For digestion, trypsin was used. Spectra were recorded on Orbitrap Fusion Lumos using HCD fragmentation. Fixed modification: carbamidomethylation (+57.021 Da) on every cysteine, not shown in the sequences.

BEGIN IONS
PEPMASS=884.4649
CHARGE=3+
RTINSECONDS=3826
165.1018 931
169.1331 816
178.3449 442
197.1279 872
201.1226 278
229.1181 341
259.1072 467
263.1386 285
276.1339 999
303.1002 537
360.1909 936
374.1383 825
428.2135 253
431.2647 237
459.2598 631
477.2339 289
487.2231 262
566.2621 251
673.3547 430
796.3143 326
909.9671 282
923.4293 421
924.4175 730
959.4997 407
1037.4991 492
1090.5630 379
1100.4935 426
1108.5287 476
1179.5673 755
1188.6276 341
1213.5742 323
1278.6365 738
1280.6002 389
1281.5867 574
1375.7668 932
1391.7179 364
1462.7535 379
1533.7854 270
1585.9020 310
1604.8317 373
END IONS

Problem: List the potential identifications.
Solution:
1. FQPVYVVDVAAAIVAALKDDGSSMGK [very strong, 99%]

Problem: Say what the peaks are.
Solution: 169.1331 -> PV-CO internal, 197.1279 -> PV internal, 259.1072 -> b2-NH3, 263.1386 -> VY internal, 276.1339 -> b2, 360.1909 -> PVY internal, 459.2598 -> PVYV internal, 477.2339 -> YVVD internal, 566.2621 -> y6, 673.3547 -> PVYVVD internal, 796.3143 -> y8, 909.9671 -> y19²⁺, 924.4175 -> y9, 959.4997 -> y20²⁺, 1037.4991 -> y10, 1090.5630 -> y22²⁺, 1108.5287 -> y11, 1179.5673 -> y12, 1188.6276 -> y24²⁺, 1278.6365 -> y13, 1391.7179 -> y14, 1462.7535 -> y15, 1533.7854 -> y16, 1604.8317 -> y17

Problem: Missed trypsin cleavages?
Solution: Number missed: 1, directly after K18.